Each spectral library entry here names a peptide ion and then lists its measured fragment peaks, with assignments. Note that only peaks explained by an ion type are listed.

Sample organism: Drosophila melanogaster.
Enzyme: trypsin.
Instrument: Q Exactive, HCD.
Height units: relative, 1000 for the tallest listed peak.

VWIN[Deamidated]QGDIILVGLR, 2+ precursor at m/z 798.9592
- 101.07|67 <immonium Q>
- 159.09|207 <immonium W>
- 175.12|155 <y1>
- 199.18|39 <internal II-CO>
- 201.12|49 <internal IN[Deamidated]-CO>
- 227.18|29 <internal II>
- 229.12|53 <internal IN[Deamidated]>
- 244.09|92 <internal N[Deamidated]Q>
- 258.16|521 <a2>
- 286.15|1000 <b2>
- 345.22|242 <y3>
- 357.18|50 <internal IN[Deamidated]Q>
- 399.24|55 <b3>
- 416.14|44 <internal N[Deamidated]QGD>
- 444.29|130 <y4>
- 557.38|184 <y5>
- 656.39|32 <y12++>
- 670.46|190 <y6>
- 783.54|263 <y7>
- 898.57|91 <y8>
- 955.59|463 <y9>
- 1066.63|84 <y10-NH3>
- 1083.65|244 <y10>
- 1180.66|36 <y11-H2O>
- 1181.66|92 <y11-NH3>
- 1198.68|746 <y11>
- 1294.75|33 <y12-NH3>
- 1311.76|374 <y12>
Confidence: very high

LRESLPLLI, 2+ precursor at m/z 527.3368
- 102.06|60 <immonium E>
- 114.09|254 <y1-H2O>
- 132.10|258 <y1>
- 227.18|65 <y2-H2O>
- 245.19|290 <y2>
- 253.17|50 <b2-NH3>
- 270.19|25 <b2>
- 324.23|32 <internal LPL>
- 339.70|43 <b6-H2O++>
- 340.26|77 <y3-H2O>
- 348.71|176 <b6++>
- 358.27|78 <y3>
- 405.25|28 <b7++>
- 486.27|65 <b4>
- 571.36|138 <a5>
- 599.35|500 <b5>
- 696.41|81 <b6>
- 781.49|766 <a7>
- 809.49|1000 <b7>
- 894.58|205 <a8>
- 922.57|149 <b8>
Confidence: very high